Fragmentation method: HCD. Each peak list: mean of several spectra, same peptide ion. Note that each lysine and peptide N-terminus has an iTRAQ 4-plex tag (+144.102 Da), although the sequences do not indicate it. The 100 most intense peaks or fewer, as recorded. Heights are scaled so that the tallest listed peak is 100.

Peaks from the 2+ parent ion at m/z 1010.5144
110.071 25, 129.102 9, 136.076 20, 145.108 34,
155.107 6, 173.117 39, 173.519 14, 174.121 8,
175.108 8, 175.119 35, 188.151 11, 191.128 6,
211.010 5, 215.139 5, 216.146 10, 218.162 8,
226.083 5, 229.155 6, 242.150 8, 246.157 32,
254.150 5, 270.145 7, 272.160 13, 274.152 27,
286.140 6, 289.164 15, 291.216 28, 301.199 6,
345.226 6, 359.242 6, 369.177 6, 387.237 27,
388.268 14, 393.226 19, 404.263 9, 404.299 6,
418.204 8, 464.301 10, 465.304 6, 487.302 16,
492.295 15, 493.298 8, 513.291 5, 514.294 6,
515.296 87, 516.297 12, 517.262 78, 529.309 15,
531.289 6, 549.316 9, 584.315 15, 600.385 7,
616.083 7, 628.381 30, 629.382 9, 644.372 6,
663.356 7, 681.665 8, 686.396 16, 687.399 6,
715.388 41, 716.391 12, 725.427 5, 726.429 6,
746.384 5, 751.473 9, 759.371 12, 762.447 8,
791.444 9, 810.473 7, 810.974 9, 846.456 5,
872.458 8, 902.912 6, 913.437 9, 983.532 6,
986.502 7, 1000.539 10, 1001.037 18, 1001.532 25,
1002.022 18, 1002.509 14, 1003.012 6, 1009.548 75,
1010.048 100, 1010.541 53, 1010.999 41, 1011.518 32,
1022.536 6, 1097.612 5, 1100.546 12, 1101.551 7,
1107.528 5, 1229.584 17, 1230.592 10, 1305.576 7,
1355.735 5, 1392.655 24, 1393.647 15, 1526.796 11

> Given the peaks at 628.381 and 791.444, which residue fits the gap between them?
The step is 163.063; tyrosine (Y) has residue mass 163.063 and matches it.

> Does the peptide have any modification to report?
No reportable modification.

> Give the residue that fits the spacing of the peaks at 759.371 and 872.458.
The residue matching the gap of 113.087 is leucine or isoleucine (L/I), residue mass 113.084.

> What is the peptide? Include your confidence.
  ELQIYENNLNNIENR 99%

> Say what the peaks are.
{"136.08": "imm(Y)", "145.11": "tag ion", "175.12": "y1", "246.16": "a1", "274.15": "b1", "289.16": "y2", "359.24": "a2", "387.24": "b2", "418.20": "y3", "487.30": "a3", "515.30": "b3", "516.30": "b3 isotope", "531.29": "y4", "600.39": "a4", "628.38": "b4", "629.38": "b4 isotope", "759.37": "y6", "791.44": "b5", "872.46": "y7", "986.50": "y8", "1100.55": "y9", "1101.55": "y9 isotope", "1229.58": "y10", "1230.59": "y10 isotope", "1392.66": "y11", "1393.65": "y11 isotope"}

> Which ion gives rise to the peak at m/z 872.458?
m/z 872.458 is y7: the last 7 residues (LNNIENR), charge 1+.

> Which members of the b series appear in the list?
b1, b2, b3, b4 and b5.

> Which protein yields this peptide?
Structural maintenance of chromosomes protein 2 (MAL13P1.96, Q8IED2), residues 735 to 749.

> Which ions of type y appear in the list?
y1, y2, y3, y4, y6, y7, y8, y9, y10 and y11.